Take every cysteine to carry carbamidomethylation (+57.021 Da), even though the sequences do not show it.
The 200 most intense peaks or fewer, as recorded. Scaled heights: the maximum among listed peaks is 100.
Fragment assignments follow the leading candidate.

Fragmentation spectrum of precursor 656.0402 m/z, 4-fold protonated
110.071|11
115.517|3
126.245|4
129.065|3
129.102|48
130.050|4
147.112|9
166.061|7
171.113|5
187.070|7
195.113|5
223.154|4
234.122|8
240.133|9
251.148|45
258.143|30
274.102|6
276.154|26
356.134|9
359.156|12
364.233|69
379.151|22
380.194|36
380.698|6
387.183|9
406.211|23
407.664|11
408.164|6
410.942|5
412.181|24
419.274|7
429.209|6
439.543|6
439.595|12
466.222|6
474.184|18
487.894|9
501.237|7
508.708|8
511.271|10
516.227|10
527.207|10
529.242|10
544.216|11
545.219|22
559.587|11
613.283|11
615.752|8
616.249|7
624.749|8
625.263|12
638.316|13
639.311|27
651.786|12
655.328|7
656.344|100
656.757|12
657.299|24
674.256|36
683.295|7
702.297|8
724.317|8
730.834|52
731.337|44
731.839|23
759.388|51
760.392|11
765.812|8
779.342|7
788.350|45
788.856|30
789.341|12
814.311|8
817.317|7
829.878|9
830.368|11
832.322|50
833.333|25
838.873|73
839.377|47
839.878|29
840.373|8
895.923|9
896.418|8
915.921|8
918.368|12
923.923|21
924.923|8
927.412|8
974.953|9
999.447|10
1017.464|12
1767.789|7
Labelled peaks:
| m/z | ion |
|---|---|
| 147.112 | y1 |
| 276.154 | y2 |
| 759.388 | y6 |
| 380.194 | y6^2+ |
| 1017.464 | y8 |
| 730.834 | y12^2+ |
| 788.350 | y13^2+ |
| 838.873 | y14^2+ |
| 559.587 | y14^3+ |
| 923.923 | y16^2+ |
| 359.156 | b3 |
| 474.184 | b4 |
| 545.219 | b5 |
| 674.256 | b6 |
| 832.322 | b8 |
| 129.102 | y1-H2O |
| 258.143 | y2-H2O |
| 387.183 | y3-H2O |
| 516.227 | y4-H2O |
| 999.447 | y8-H2O |
| 779.342 | y13-H2O^2+ |
| 829.878 | y14-H2O^2+ |
| 830.368 | y14-NH3^2+ |
| 527.207 | b5-H2O |
| 379.151 | b7-H2O^2+ |
| 814.311 | b8-H2O |
| 407.664 | b8-H2O^2+ |
| 927.412 | b9-H2O |
| 651.786 | prec-NH3^4+ |
| 171.113 | int GL |
| 187.070 | int DA |
| 274.102 | int TDG |
| 613.283 | int PKEEE |
| 380.698 | y6^2+ isotope |
| 408.164 | b8-H2O^2+ isotope |
| 731.337 | y12^2+ isotope |
| 731.839 | y12^2+ 2nd isotope |
| 760.392 | y6 isotope |
| 788.856 | y13^2+ isotope |
| 833.333 | b8 isotope |
| 839.377 | y14^2+ isotope |
| 839.878 | y14^2+ 2nd isotope |
| 840.373 | y14^2+ 3rd isotope |
Candidate peptides:
1. KDDDAETGLTDGEEKEEPKEEEK [99%]
Molecular formula: C106H169N27O50 | Calculated mass: 2620.1512 Da | Error: -7.4 ppm | Share of listed intensity explained: 59% | Protein: Synaptotagmin-1 (SYT1, P21579) | Residues: 120-142 | Stretches of unproven order: K1-D3, G12-K15, P18-E21

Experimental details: Sample from Homo sapiens. Precursors were fragmented using HCD.